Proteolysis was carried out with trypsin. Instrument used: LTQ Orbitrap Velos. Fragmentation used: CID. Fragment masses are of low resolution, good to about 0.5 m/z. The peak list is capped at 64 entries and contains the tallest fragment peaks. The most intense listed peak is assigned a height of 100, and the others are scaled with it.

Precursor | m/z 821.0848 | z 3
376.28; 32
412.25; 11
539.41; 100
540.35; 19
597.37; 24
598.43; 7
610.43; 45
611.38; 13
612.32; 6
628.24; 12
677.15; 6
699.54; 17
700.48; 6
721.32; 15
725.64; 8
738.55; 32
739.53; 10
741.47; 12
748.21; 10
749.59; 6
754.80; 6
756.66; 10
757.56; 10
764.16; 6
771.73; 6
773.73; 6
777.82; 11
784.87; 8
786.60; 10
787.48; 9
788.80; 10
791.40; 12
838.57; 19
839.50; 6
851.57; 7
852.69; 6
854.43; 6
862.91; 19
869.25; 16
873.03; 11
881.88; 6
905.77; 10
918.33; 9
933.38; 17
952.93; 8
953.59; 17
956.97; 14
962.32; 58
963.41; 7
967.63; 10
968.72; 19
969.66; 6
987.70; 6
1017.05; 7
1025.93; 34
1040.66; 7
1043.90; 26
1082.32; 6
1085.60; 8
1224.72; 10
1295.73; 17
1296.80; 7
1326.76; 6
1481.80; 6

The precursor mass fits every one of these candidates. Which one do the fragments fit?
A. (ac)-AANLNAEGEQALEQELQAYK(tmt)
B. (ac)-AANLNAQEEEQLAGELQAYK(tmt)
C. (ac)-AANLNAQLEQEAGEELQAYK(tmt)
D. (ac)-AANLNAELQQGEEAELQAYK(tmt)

(C)
b and y ions matched to peaks: 15 for A, 17 for B, 19 for C and 15 for D.

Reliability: high, 99%
Explained peaks:
376.28	y1
412.25	b4
539.41	y2
540.35	y2 13C
597.37	b6
598.43	b6 13C
610.43	y3
611.38	y3 13C
677.15	b13^2
738.55	y4
739.53	y4 13C
741.47	b14^2
748.21	y11^2
838.57	b8
839.50	b8 13C
851.57	y5
862.91	b16^2
869.25	y13^2
933.38	y14^2
952.93	b18-H2O^2
962.32	b18^2
967.63	b9
968.72	y15^2
1025.93	y16^2
1043.90	b19^2
1082.32	y17^2
1224.72	b11
1295.73	b12
1296.80	b12 13C
1481.80	b14